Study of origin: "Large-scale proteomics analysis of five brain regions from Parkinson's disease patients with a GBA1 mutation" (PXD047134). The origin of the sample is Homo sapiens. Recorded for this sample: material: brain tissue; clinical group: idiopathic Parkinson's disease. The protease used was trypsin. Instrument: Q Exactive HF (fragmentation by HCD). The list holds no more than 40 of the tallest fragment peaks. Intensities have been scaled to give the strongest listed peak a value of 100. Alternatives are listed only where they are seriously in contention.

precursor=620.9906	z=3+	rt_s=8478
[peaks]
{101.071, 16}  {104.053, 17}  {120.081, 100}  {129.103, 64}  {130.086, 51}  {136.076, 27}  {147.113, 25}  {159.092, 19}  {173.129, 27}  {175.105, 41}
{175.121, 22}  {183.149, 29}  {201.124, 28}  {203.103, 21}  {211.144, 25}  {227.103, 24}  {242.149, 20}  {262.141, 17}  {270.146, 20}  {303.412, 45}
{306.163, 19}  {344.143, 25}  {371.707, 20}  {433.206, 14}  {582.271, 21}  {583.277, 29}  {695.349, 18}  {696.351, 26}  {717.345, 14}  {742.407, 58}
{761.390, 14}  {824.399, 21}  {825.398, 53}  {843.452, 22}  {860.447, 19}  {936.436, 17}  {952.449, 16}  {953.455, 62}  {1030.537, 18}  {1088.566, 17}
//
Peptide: TTDDIVKVEVWDVVDK
Confidence: 90%
Modifications: none
Error: -0.9 ppm
Cleavages seen: 6 of 15
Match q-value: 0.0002
Organism: Homo sapiens
Order not shown by the fragments: D3-K7, V8-E9, W11-V14
Assignments: {"y1": 147.11, "y2": 262.14, "y6": 761.39, "y7": 860.45, "y9": 1088.57, "b2": 203.10, "y1-H2O": 129.10, "y1-NH3": 130.09, "imm W": 159.09}